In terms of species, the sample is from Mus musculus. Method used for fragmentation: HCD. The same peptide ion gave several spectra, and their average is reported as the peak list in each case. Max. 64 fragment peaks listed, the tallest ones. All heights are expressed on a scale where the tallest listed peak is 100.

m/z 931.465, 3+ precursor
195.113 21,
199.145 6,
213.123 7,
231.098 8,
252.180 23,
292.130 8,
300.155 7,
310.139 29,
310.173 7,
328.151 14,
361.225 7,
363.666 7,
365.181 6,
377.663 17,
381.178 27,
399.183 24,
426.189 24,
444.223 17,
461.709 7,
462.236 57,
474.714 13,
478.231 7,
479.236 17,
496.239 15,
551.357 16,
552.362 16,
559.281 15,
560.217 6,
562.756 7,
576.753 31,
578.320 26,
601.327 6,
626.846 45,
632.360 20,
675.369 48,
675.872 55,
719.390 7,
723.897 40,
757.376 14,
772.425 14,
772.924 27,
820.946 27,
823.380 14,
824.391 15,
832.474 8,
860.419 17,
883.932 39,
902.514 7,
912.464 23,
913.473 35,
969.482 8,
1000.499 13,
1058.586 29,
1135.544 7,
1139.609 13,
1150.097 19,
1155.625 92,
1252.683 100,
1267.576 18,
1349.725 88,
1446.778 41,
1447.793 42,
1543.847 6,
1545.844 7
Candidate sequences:
1. ETPAPPPST(ph)PPPPPPPPPEISPSTSLK 0.55
2. ETPAPPPS(ph)TPPPPPPPPPEISPSTSLK 0.40
The peaks do not settle the modification site.
Source protein: KN motif and ankyrin repeat domain-containing protein 4 (Kank4, Q6P9J5)
Location: 631-657
Matched peaks (first sequence): 1252.68 -> y12, 1155.63 -> y11, 1349.73 -> y13, 675.87 -> y13^2 13C, 675.37 -> y13^2, 626.85 -> y12^2, 1447.79 -> y14 13C, 1446.78 -> y14, 723.90 -> y14^2, 310.14 -> b3-H2O, 1058.59 -> y10, 820.95 -> y16^2, 381.18 -> b4-H2O, 578.32 -> y11^2, 399.18 -> b4, 195.11 -> int(PP), 632.36 -> y6, 860.42 -> b9-H3PO4, 496.24 -> b5, 772.43 -> y15^2, 328.15 -> b3, 231.10 -> b2, 832.47 -> y8, 478.23 -> b5-H2O, 300.16 -> a3, 719.39 -> y7, 1543.85 -> y15, 560.22 -> int(PPPST(ph))